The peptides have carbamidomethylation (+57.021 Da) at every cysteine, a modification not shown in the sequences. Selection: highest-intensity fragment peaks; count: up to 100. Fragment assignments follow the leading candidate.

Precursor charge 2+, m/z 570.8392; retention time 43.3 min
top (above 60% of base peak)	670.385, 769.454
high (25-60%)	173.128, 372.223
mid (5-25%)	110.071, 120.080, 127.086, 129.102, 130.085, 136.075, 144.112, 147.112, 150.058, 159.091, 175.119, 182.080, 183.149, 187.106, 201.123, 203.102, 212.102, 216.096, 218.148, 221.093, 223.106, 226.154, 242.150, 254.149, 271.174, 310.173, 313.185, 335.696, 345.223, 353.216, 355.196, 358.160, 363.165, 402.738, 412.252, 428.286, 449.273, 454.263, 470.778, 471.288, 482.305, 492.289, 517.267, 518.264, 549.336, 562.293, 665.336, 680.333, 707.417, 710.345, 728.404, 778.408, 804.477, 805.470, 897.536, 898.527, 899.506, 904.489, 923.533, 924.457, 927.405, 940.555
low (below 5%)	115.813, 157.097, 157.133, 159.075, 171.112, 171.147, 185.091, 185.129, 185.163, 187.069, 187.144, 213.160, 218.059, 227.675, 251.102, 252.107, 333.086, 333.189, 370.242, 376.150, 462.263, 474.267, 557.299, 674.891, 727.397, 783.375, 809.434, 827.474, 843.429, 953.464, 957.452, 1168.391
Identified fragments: y1 at 175.119 | y3 at 345.223 | y4 at 474.267 | y6 at 670.385 | y6^2+ at 335.696 | y7 at 769.454 | y8 at 940.555 | y8^2+ at 470.778 | b2 at 201.123 | b3 at 372.223 | b4 at 471.288 | y2-17 at 271.174 | y8-17 at 923.533 | y8-17^2+ at 462.263 | b3-17 at 355.196 | b4-17 at 454.263 | a2 at 173.128 | int(K(carb)VV) at 370.242
Proposed peptide: SLK(carb)VVPEGIR [90%]
Modifications: carbamylation on K3
Molecular formula: C50H89N15O15
Calculated monoisotopic mass: 1139.6663 Da
Precursor error: -2.1 ppm
Explained intensity: 40%
Bond coverage: 6 of 9
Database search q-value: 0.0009
Protein's organism: Homo sapiens
Order taken from the database: S1-L2, V5-P6, G8-I9

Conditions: Origin (species): Homo sapiens. Conditions of this sample: material: colon biopsy tissue; clinical group: severe ulcerative colitis; treatment: none (no infliximab history). The proteins had been digested by trypsin. Fragmentation was carried out by HCD, with Orbitrap Exploris 480 as the instrument.